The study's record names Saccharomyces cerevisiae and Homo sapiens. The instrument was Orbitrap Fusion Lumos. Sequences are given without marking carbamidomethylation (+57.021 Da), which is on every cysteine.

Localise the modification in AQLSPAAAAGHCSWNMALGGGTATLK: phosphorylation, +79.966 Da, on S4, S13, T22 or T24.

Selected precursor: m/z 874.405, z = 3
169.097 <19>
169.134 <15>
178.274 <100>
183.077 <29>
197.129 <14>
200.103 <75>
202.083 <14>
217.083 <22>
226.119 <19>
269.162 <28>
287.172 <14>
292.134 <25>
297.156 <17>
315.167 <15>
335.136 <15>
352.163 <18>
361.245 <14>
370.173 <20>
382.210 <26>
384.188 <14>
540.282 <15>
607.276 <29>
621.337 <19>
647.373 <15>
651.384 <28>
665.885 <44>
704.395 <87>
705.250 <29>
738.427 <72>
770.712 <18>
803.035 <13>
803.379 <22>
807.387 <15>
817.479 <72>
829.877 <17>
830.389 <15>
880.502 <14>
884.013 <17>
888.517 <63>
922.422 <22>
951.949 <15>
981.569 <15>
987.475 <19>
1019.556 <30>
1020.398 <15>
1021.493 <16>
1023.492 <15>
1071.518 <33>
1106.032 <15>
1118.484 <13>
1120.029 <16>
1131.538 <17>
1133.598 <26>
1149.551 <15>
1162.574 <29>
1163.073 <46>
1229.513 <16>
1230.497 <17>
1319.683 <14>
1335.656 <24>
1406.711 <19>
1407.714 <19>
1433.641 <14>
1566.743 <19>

Localization to S4 is in line with y20 2+ at 987.475, y22 2+ at 1071.518 and y15 at 1566.743; localization to S13 is not. The evidence from y8 at 704.395, y9 at 817.479 and y10 at 888.517 fits S4 and not T22. y8 at 704.395, y9 at 817.479 and y10 at 888.517 can be matched with the modification on S4, but not with it on T24. AQLS[Phospho]PAAAAGHCSWNMALGGGTATLK, modified at S4.

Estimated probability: 99%
Annotation:
mz,ion
169.097,internal PA
183.077,b2-NH3
200.103,b2
361.245,y3
382.210,b4-H3PO4
621.337,b7-H3PO4
647.373,y7
704.395,y8
817.479,y9
888.517,y10
951.949,y19 2+
987.475,y20 2+
1019.556,y11
1071.518,y22 2+
1106.032,y23-H3PO4 2+
1133.598,y12
1162.574,y24-H3PO4 2+
1163.073,y24-H3PO4 2+ M+1
1319.683,y13
1406.711,y14
1407.714,y14 M+1
1566.743,y15